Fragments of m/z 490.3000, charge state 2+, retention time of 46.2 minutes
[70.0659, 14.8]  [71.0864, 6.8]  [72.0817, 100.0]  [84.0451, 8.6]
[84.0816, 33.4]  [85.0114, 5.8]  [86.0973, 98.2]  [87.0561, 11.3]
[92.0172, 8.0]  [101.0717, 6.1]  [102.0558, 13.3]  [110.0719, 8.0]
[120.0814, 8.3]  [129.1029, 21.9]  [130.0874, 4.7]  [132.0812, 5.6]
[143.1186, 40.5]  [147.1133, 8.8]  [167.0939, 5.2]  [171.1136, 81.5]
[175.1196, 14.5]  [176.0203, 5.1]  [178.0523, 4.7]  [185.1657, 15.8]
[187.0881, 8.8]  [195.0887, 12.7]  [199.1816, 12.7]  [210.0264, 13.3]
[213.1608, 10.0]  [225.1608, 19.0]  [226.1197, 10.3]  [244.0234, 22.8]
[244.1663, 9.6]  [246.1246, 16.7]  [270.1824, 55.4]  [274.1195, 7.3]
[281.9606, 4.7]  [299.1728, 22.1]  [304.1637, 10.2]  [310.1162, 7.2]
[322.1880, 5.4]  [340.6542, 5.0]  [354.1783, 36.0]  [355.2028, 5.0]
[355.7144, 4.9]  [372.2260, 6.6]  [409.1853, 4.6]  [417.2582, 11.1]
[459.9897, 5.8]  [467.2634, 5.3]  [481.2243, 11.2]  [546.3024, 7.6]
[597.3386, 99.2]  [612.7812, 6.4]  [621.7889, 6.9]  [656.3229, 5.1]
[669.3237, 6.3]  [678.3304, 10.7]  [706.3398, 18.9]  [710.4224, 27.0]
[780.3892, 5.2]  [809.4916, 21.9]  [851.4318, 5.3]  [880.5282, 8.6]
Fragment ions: 147.1133 [y1 +K] | 244.1663 [y2 +P] | 372.2260 [y3 +Q] | 597.3386 [y5 +PQ] | 299.1728 [y5(2+)] | 710.4224 [y6 +L] | 355.7144 [y6(2+)] | 809.4916 [y7 +V] | 880.5282 [y8 +A] | 171.1136 [b2 +VA] | 270.1824 [b3 +V] | 129.1029 [y1-18] | 130.0874 [y1-17] | 355.2028 [y3-17] | 143.1186 [a2] | 185.1657 [internal-VL-28] | 213.1608 [internal-VL] | 226.1197 [internal-PQ] | 354.1783 [internal-PQQ] | 467.2634 [internal-LPQQ] | 70.0659 [P immonium] | 72.0817 [V immonium] | 84.0451 [Q-17 immonium] | 84.0816 [K-17 immonium] | 86.0973 [L/I immonium] | 101.0717 [Q immonium]
Best candidate: VAVLPQQPK
Confidence: 0.99
Mods: none
Monoisotopic mass: 978.5862 Da
Mass error: -0.8 ppm
Share of listed intensity explained: 69%
Cleavages seen: 7 of 8
Precursor neutral mass: 978.585 Da
Order taken from the database: P5-Q6

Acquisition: For digestion, trypsin was used. MS/MS acquired on Q Exactive.